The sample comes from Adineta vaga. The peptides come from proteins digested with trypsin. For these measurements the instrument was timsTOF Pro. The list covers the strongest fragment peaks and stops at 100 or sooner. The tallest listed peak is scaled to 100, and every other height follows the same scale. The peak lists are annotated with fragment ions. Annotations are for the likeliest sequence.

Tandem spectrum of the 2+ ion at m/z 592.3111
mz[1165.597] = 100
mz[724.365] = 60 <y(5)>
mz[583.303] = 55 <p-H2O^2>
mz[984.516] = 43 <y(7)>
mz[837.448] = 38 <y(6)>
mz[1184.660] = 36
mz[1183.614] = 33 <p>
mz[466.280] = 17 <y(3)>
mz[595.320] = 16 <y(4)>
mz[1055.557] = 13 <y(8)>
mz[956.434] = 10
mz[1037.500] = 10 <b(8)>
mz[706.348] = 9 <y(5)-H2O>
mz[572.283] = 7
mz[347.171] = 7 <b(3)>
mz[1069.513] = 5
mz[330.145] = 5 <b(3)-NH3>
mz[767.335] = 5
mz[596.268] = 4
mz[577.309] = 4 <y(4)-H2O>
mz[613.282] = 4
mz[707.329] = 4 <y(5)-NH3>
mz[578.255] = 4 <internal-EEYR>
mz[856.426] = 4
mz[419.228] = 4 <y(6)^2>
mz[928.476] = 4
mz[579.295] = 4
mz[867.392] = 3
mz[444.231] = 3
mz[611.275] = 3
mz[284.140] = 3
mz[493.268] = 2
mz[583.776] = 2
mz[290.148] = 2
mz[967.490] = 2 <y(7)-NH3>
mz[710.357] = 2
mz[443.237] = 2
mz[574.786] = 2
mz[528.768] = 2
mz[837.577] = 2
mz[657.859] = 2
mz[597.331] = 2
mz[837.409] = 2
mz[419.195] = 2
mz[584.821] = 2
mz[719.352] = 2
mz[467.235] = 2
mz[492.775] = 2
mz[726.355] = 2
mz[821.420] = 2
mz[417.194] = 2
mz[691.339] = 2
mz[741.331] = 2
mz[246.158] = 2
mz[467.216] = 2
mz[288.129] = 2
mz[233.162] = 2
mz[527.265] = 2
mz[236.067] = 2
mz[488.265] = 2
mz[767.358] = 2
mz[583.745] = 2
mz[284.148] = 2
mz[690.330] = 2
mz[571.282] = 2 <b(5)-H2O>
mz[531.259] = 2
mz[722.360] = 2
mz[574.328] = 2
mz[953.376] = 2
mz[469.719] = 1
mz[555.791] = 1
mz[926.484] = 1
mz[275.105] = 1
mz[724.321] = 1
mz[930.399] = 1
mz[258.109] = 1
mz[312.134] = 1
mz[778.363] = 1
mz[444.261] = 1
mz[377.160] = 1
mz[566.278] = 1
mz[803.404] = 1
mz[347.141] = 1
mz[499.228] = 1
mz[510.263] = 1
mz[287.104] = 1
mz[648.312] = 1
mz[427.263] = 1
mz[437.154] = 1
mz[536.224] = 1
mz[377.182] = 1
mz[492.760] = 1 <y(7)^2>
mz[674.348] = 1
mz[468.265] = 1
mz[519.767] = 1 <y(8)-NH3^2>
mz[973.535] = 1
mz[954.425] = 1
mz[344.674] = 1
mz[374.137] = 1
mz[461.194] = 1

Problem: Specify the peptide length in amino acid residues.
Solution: Peptide length = 9 residues.

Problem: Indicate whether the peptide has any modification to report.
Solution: Modifications to report: none.

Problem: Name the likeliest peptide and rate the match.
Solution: QAFLEEYRK (very high, 99%)

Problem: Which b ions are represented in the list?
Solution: b3 and b8.

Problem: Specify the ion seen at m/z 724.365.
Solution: The signal at m/z 724.365 is annotated y(5): the last 5 residues (EEYRK), charge 1+.